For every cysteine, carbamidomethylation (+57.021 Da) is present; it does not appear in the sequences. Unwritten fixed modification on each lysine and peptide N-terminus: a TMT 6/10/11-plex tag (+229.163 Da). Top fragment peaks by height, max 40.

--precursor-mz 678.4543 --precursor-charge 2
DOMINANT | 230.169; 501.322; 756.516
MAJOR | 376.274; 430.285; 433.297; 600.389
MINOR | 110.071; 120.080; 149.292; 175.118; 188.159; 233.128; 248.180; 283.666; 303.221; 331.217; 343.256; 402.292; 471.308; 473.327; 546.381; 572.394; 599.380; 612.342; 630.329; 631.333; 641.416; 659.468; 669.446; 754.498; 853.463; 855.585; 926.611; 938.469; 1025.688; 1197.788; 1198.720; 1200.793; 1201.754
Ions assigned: tag ion (230.169); y1 (376.274); a2 (402.292); b2 (430.285); a3 (473.327); b3 (501.322); y3 (546.381); a4 (572.394); b4 (600.389); y4 (659.468); prec-H2O++ (669.446); y5 (756.516); y6 (855.585)
Proposed peptides:
1) SLAVPIVAK [near certain, 99%]
Modifications: only the fixed ones; Chemical formula: C58[13C]8H116N12[15N]2O15; Monoisotopic mass: 1354.8954 Da; Share of listed intensity explained: 67%; Bonds covered: 6 of 8; From protein: Titin (TTN, Q8WZ42); Protein positions: 24143-24151; Precursor neutral mass: 1354.894 Da

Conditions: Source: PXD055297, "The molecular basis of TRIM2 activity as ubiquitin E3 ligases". Organisms in this study: Homo sapiens and Mus musculus. Sample details: method: TMT isobaric labelling, high pH reversed-phase fractionation, nanoLC-MS/MS DDA; fraction: fraction 7. The enzyme used for digestion was trypsin. The experiment used HCD for fragmentation.